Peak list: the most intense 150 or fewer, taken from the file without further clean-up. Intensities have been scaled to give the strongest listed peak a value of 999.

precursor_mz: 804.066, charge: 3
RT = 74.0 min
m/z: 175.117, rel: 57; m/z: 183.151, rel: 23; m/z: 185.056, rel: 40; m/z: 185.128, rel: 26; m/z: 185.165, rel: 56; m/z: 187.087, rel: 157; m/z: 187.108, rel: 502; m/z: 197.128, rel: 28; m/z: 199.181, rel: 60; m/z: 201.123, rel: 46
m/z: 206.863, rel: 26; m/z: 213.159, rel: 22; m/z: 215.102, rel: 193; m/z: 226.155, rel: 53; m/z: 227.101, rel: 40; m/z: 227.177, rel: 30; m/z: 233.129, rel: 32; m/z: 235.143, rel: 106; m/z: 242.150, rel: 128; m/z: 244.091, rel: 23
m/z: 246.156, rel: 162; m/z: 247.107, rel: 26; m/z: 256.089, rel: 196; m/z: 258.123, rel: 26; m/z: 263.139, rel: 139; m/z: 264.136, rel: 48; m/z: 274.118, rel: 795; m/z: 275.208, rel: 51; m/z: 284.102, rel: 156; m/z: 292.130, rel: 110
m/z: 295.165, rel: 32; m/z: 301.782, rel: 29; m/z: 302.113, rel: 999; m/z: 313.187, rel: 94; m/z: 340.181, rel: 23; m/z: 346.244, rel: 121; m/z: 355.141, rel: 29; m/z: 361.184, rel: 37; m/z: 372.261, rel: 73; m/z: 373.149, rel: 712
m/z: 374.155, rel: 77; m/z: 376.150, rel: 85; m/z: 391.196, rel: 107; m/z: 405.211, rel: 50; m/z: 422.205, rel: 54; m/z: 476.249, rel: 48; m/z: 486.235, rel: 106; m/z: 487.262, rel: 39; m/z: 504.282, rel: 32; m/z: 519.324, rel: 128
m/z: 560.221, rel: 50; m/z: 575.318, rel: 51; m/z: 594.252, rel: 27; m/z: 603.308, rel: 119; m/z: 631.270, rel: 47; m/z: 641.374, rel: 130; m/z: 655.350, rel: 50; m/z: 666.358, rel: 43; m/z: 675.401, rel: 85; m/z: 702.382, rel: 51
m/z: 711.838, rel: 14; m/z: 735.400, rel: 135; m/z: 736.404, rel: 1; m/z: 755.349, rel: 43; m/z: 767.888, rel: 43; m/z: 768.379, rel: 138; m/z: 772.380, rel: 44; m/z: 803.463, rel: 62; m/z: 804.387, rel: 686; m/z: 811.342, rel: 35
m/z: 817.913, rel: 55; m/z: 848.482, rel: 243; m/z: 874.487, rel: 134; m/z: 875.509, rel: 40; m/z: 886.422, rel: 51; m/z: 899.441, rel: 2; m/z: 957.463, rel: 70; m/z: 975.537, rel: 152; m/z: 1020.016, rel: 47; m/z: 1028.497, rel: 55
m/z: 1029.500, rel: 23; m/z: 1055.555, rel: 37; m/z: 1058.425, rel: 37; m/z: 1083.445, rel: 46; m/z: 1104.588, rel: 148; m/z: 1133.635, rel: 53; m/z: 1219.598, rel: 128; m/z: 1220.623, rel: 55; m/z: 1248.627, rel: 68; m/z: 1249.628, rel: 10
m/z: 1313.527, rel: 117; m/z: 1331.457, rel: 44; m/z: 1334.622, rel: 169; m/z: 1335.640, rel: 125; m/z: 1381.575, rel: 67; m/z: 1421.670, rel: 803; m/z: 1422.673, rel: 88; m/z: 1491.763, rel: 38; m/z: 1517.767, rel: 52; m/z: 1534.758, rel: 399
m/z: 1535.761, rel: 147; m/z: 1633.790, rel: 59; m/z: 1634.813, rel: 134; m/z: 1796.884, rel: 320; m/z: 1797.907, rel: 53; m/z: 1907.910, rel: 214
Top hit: DWALQYVLSDDETAQSEIAKK, probability 0.99
Mods: none
Calculated mass: 2409.1700 Da
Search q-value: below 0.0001
Protein: MMS19 nucleotide excision repair protein (SMACR_00240, A0A8S9A410)
Protein's organism: Sordaria macrospora
Precursor neutral mass: 2409.176 Da
Residues the ladder does not order: D1-W2, Y6-V7, A14-Q15, S16-I18
Interpreted peaks: 185.13 AL internal; 185.17 VL-CO internal; 201.12 LS internal; 213.16 VL internal; 235.14 YV-CO internal; 242.15 LQ internal; 258.12 WA internal; 263.14 YV internal; 264.14 QY-CO internal; 274.12 a2; 275.21 y2; 284.10 b2-H2O; 292.13 QY internal; 302.11 b2; 313.19 ALQ internal; 346.24 y3; 355.14 b3-H2O; 373.15 b3; 374.16 b3 13C; 391.20 QYV internal; 405.21 LQY internal; 476.25 ALQY internal; 486.24 b4; 504.28 LQYV internal; 675.40 y6; 767.89 y14²⁺; 874.49 y8; 975.54 y9; 1104.59 y10; 1219.60 y11; 1334.62 y12; 1421.67 y13; 1422.67 y13 13C; 1534.76 y14; 1535.76 y14 13C; 1796.88 y16; 1907.91 y17-NH3
Another precursor seems to contribute: DVSSWDTENQDWVITDFPKK (3+), giving 215.10 b2; 372.26 y3; 519.32 y4; 735.40 y6; 848.48 y7; 1133.64 y9

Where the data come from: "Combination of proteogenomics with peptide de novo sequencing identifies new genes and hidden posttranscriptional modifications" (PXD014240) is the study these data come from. Organism of origin: Sordaria macrospora. Sample details: strain: R19027 (wild type); genotype: wild type; genome: PRJNA391581; material: mycelium; time: 7 days; medium: BMM liquid medium; method: trypsin digestion, pH 8. Peptides were generated by digestion with trypsin.